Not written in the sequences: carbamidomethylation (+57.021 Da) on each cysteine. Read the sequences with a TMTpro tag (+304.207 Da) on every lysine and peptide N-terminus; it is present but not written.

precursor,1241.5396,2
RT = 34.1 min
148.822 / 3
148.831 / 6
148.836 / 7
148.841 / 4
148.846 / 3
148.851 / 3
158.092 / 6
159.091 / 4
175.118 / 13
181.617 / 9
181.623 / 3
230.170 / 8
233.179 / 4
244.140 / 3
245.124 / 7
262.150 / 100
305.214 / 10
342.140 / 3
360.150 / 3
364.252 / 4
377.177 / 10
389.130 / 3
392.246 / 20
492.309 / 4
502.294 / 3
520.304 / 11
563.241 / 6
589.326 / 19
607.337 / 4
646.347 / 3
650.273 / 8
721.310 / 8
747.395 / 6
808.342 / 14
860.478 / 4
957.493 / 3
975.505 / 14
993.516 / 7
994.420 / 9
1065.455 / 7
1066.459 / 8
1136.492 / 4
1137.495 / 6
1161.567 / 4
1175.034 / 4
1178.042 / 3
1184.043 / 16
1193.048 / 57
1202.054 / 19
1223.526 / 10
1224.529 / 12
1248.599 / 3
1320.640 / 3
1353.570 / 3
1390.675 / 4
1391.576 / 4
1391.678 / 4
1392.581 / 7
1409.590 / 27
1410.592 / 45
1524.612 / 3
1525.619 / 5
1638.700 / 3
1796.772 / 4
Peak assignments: 175.118 -> y1 +R, 262.150 -> y2 +S, 377.177 -> y3 +D, 563.241 -> y5 +GE, 650.273 -> y6 +S, 721.310 -> y7 +A, 808.342 -> y8 +S, 994.420 -> y9 +W, 1065.455 -> y10 +A, 1136.492 -> y11 +A, 1223.526 -> y12 +S, 1409.590 -> y14 +GE, 1524.612 -> y15 +D, 392.246 -> b1 +S, 520.304 -> b2 +Q, 607.337 -> b3 +S, 158.092 -> y1-17, 244.140 -> y2-18, 245.124 -> y2-17, 360.150 -> y3-17, 1391.576 -> y14-18, 502.294 -> b2-18, 589.326 -> b3-18, 646.347 -> b4-18, 747.395 -> b5-98, 860.478 -> b6-98, 975.505 -> b7-98, 1161.567 -> b9-98, 1248.599 -> b10-98, 1390.675 -> b12-98, 364.252 -> a1, 492.309 -> a2, 389.130 -> internal-DGES, 159.091 -> Imm-W, 305.214 -> intact tag, 1066.459 -> y10 M+1, 1137.495 -> y11 M+1, 1224.529 -> y12 M+1, 1391.678 -> b12-98 M+1, 1410.592 -> y14 M+1, 1525.619 -> y15 M+1
Top hit: SQSGT[Phospho]LDGESAAWSASGEDSR
Reliability: uncertain, 55%
Not ruled out: SQS[Phospho]GTLDGESAAWSASGEDSR (uncertain, 40%)
Protein match: Tuberin (TSC2, P49815)
Protein's organism: Homo sapiens
Measured neutral mass: 2481.065 Da

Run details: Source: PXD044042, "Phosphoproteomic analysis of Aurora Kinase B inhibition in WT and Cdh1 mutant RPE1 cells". This sample is of Homo sapiens origin. Sample conditions: strain: RPE1; material: cells; tmt mix: wild type and Cdh1 mutant, barasertib and untreated. The peptides come from proteins digested with trypsin. Mass spectrometer Orbitrap Eclipse, fragmentation HCD.